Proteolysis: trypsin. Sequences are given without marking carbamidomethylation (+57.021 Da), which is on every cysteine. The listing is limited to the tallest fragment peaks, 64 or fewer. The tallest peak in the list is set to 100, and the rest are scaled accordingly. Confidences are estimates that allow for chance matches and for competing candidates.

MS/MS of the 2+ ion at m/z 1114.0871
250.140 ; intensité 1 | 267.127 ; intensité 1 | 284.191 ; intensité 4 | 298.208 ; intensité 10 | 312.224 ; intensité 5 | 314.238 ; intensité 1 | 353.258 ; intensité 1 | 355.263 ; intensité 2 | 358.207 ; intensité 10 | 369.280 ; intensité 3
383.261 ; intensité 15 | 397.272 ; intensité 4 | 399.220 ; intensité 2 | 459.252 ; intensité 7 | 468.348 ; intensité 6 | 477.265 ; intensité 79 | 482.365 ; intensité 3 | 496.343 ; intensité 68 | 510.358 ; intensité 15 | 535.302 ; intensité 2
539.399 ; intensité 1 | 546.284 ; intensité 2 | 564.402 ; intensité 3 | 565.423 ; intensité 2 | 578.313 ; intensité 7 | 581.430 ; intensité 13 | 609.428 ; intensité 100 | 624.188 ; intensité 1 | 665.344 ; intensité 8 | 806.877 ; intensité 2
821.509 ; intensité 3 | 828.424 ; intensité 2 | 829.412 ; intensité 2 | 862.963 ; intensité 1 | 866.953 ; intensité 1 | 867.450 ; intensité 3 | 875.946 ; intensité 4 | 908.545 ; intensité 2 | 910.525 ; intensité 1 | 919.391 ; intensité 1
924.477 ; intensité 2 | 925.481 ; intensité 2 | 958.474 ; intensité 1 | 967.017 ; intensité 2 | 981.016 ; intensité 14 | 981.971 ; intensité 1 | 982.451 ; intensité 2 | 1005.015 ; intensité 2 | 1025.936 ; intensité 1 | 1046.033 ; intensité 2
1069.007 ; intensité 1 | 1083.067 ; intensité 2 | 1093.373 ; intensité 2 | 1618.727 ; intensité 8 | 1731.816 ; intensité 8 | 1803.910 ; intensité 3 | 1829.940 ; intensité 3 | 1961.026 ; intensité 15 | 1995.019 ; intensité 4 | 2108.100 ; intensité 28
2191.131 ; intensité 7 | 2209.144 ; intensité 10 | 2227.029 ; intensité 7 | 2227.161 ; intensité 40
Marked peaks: y4 at 477.265, y5 +T at 578.313, y6 +S at 665.344, y14 at 1618.727, y15 +L at 1731.816, y17++ +AL at 958.474, b3 +VIV at 312.224, b4 +A at 383.261, b5 +L at 496.343, b6 +L at 609.428, b8 +PD at 821.509, b9 +S at 908.545, b16++ at 875.946, b17++ +P at 924.477, b18 +L at 1961.026, b18++ at 981.016, b19 +F at 2108.100, y4-H2O at 459.252, b16-H2O++ at 866.953, b16-NH3++ at 867.450, b17-H2O at 1829.940, b19-NH3++ at 1046.033, a5 at 468.348, a6 at 581.430, p at 2227.161, int(ALL) at 298.208, int(PLF) at 358.207, int(STPL) at 399.220
Peptide: VIVALLPDSGDRYYSTPLFT
Conf.: 99%
Chemical formula: C104H159N23O31; Calculated monoisotopic mass: 2226.1572 Da; Precursor mass error: +1.1 ppm; Explained intensity: 82%; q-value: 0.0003; Neutral mass: 2226.160 Da